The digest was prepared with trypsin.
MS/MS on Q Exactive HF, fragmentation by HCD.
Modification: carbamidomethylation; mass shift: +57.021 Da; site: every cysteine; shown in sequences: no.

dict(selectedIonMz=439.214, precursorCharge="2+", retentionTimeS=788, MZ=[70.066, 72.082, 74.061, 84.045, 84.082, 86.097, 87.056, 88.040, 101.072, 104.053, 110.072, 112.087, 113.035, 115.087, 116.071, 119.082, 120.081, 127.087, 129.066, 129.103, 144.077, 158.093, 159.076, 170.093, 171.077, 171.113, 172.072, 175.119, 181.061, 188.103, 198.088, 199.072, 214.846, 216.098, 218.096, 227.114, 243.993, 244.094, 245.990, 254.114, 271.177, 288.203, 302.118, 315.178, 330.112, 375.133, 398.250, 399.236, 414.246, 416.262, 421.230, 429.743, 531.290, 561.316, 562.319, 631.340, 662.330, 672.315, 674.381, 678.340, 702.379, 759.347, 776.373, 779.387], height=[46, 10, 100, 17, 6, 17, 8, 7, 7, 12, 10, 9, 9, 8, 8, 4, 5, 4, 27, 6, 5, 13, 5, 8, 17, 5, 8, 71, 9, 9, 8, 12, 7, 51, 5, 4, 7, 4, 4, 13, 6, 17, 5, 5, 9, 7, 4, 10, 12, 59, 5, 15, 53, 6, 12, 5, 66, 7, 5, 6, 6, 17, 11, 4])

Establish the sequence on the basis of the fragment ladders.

Taking the precursor at m/z 439.214 with its charge of 2+, we get a neutral mass of 876.413 Da.

y series, reading in from the C-terminus, initial value water plus a proton (19.018):
y1 175.119: +156.101 = R
y2 288.203: +113.084 = L/I
y3 416.262: +128.059 = Q
y4 531.290: +115.028 = D
y5 662.330: +131.040 = M
y6 776.373: +114.043 = N
Final y -> MH+: 101.05 = T

The peptide that matches is TNMDQIR, with a calculated mass of 876.412 Da. The steps do not tell L from I, so the letters chosen there are not shown by the ladders.

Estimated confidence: 0.99
Marked peaks: 175.119 = y1, 288.203 = y2, 416.262 = y3, 531.290 = y4, 662.330 = y5, 776.373 = y6, 216.098 = b2, 158.093 = y1-NH3, 271.177 = y2-NH3, 398.250 = y3-H2O, 399.236 = y3-NH3, 759.347 = y6-NH3, 198.088 = b2-H2O, 199.072 = b2-NH3, 330.112 = b3-NH3, 74.061 = a1, 188.103 = a2, 244.094 = int. DQ, 375.133 = int. MDQ, 84.045 = imm(Q-NH3), 86.097 = imm(L/I), 87.056 = imm(N), 88.040 = imm(D), 101.072 = imm(Q), 104.053 = imm(M), 112.087 = imm(R-NH3)